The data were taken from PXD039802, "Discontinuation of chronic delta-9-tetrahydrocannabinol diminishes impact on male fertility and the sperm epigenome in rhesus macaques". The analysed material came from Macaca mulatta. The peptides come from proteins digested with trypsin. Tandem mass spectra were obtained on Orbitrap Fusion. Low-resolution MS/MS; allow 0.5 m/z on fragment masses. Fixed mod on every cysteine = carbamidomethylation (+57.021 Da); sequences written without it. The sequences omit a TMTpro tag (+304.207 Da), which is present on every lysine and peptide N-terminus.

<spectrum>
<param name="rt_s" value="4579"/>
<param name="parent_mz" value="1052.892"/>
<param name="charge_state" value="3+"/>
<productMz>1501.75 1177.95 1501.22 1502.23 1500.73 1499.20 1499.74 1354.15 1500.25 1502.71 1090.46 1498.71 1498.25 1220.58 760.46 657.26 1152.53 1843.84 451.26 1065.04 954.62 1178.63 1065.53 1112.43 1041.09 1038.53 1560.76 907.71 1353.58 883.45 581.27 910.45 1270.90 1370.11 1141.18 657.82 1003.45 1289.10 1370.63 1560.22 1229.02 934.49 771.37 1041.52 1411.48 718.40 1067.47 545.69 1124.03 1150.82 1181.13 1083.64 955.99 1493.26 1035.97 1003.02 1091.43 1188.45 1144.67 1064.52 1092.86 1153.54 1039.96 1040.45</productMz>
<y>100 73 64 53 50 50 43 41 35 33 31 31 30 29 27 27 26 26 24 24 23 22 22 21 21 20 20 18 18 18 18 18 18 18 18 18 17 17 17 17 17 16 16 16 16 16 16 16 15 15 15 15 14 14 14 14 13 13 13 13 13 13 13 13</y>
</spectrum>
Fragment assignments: 451.26 y1 +K, 883.45 y2 +K, 954.62 y3 +A, 1083.64 y4 +E, 657.26 y6++ +TE, 910.45 y10++, 1003.45 y12++ +SV, 1112.43 y14++ +AF, 1220.58 y16++ +SE, 1289.10 y17++ +H, 1370.11 y18++ +Y, 581.27 b2 +LY, 718.40 b3 +H, 934.49 b5 +SE, 1152.53 b7 +AF, 1843.84 b13, 1354.15 b18++, 1153.54 b7 13C
Peptide matches: {"LYHSEAFSVNFEDTEEAKK": "99%"}
Chemical formula: C124[13C]21H221N27[15N]6O44
Intensity explained: 25%
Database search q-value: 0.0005
Observed mass: 3155.654 Da